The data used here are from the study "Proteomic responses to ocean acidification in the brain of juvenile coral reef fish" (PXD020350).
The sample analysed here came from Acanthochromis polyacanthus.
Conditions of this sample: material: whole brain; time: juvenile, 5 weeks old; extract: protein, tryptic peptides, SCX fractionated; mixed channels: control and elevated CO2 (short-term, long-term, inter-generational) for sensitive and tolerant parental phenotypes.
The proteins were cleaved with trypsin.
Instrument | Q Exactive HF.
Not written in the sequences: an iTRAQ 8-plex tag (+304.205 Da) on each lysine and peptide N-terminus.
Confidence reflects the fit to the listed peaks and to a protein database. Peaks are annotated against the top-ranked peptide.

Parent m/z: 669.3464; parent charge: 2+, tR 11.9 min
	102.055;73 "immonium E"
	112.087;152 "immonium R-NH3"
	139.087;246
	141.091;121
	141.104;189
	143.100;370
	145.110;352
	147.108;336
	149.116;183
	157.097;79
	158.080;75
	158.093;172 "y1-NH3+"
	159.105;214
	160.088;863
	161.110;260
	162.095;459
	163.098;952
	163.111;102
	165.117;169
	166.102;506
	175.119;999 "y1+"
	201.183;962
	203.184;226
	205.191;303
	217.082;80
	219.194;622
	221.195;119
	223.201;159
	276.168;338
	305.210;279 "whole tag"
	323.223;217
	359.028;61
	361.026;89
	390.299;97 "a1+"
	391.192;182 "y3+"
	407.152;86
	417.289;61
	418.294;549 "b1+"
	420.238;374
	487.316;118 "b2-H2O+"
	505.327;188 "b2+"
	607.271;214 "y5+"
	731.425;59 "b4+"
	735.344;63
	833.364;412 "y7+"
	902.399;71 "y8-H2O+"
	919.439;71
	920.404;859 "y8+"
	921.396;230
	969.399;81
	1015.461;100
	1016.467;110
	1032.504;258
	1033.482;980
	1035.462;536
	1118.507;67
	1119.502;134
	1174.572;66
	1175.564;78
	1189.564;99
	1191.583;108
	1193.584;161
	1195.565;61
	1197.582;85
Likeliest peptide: LSPESESER
Estimated confidence: firm
Mods: only the fixed ones; Molecular formula: C48[13C]7H92N15[15N]O22; Monoisotopic mass: 1336.6777 Da; Explained intensity: 26%; Cleavages seen: 5 of 8; Source protein: Cation-dependent mannose-6-phosphate receptor (A0A3Q1GUW5); Species: Acanthochromis polyacanthus; Precursor neutral mass: 1336.678 Da